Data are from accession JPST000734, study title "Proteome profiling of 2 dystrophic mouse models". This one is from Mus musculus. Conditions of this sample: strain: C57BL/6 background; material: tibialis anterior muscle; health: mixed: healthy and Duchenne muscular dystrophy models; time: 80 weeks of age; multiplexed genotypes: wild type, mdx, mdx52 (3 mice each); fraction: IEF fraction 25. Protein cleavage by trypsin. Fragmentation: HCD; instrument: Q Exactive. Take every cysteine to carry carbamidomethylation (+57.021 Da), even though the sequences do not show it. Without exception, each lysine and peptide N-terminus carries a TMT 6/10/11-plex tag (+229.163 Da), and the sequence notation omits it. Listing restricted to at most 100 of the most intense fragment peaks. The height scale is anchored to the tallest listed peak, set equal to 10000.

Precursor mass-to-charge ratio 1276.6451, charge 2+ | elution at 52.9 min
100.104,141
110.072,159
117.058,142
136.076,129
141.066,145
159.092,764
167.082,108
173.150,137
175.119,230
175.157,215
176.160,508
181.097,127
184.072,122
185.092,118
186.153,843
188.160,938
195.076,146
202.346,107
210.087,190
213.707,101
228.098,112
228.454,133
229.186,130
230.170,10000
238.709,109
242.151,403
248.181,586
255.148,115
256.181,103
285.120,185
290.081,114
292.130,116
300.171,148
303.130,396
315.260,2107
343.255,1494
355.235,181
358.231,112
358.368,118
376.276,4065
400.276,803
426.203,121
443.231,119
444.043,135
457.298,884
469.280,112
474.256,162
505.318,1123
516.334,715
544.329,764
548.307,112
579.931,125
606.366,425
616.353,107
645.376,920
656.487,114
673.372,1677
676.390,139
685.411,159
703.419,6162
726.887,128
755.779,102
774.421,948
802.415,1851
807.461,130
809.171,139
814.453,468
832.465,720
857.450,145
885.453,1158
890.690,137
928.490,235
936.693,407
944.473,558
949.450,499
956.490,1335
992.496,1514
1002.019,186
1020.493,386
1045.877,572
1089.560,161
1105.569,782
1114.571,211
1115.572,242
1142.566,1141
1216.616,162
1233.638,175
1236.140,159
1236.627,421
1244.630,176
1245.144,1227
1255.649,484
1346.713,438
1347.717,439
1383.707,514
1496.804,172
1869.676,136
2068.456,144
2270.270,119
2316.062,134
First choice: IGGSEEM(+15.99)AWLQICEPTEK (99%)
Mods: oxidation on M7 | Elemental formula: C105[13C]8H180N24[15N]2O36S2 | Calculated mass: 2551.2704 Da | Intensity explained: 77% | Bond coverage: 17 of 17 | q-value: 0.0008 | Source protein: Myomesin 2 (Myom2, Q14BI5) | Organism: Mus musculus | Residues the ladder does not order: none
Fragment annotation: 159.092 imm(W), 230.170 cleaved tag, 242.151 internal LQ, 290.081 internal CE, 300.171 internal WL, 315.260 a1, 343.255 b1, 355.235 internal LQI, 376.276 y1, 400.276 b2, 457.298 b3, 505.318 y2, 516.334 a4, 544.329 b4, 606.366 y3, 645.376 a5, 673.372 b5, 685.411 y4-H2O, 703.419 y4, 774.421 a6, 802.415 b6, 814.453 y5-H2O, 832.465 y5, 885.453 b7-CH4SO, 949.450 b7, 956.490 b8-CH4SO, 992.496 y6, 1020.493 b8, 1105.569 y7, 1142.566 b9-CH4SO, 1216.616 y8-NH3, 1233.638 y8, 1255.649 b10-CH4SO, 1346.713 y9, 1347.717 y9 M+1, 1383.707 b11-CH4SO, 1496.804 b12-CH4SO